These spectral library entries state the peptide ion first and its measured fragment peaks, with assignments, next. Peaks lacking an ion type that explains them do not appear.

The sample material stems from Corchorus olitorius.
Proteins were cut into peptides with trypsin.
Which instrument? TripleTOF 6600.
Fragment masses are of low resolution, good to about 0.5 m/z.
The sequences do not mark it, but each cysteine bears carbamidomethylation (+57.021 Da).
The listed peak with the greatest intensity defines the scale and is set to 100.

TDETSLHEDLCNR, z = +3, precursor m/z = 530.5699
217.08 83 b2
472.68 33 y7^2
562.29 67 y4
623.28 100 y10^2
677.34 50 y5
687.35 100 y11^2
744.85 67 y12^2
806.33 80 y6
807.33 3 y6+i
943.40 83 y7
944.37 33 y7+i
1244.61 15 y10
Confidence in the match: confident, 99%